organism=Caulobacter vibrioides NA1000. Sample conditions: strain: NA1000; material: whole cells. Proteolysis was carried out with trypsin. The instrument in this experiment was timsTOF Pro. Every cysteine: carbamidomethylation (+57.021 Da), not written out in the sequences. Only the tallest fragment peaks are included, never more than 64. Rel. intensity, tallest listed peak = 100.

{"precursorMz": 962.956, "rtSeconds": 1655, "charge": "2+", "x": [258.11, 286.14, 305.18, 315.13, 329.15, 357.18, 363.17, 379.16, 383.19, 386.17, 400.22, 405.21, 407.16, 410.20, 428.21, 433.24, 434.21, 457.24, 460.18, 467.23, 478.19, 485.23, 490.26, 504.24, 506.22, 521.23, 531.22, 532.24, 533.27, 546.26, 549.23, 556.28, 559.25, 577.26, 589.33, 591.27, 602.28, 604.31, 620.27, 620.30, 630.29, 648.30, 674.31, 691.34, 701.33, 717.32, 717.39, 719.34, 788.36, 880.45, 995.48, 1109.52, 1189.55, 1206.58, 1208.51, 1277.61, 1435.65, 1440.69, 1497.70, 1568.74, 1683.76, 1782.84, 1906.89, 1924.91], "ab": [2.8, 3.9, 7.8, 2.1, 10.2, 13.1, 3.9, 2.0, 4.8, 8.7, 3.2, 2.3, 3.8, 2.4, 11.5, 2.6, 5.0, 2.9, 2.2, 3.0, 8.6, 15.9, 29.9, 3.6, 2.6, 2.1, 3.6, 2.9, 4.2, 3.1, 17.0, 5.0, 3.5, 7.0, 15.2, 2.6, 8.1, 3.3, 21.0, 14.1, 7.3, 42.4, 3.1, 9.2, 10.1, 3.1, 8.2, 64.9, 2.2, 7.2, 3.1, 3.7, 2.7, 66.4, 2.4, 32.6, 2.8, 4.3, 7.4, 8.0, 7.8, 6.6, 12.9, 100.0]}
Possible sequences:
1. AAVDAGYAPNDYQVGQTGK (0.99)
PTMs: none; Molecular formula: C83H125N23O30; Calculated mass: 1923.8963 Da; Explained intensity: 78%; Bonds covered: 15 of 18; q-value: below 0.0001; Protein: Electron transfer flavoprotein subunit alpha (CCNA_00763, A0A0H3C7R1); Residues: 228-246; Organism: Caulobacter vibrioides; Observed mass: 1923.897 Da
Fragment ions:
  286.14 AVD internal
  305.18 y3
  357.18 b4
  363.17 AGYA internal
  400.22 a5
  407.16 DYQ internal
  410.20 b5-H2O
  428.21 b5
  433.24 y4
  457.24 a6
  467.23 b6-H2O
  485.23 b6
  490.26 y5
  506.22 DYQV internal
  546.26 y10-H2O++
  589.33 y6
  620.30 a7
  630.29 b7-H2O
  648.30 b7
  691.34 a8
  701.33 b8-H2O
  717.32 PNDYQV internal
  717.39 y7
  719.34 b8
  880.45 y8
  995.48 y9
  1109.52 y10
  1189.55 y11-NH3
  1206.58 y11
  1208.51 b12
  1277.61 y12
  1435.65 b14
  1440.69 y13
  1497.70 y14
  1568.74 y15
  1683.76 y16
  1782.84 y17
  1924.91 precursor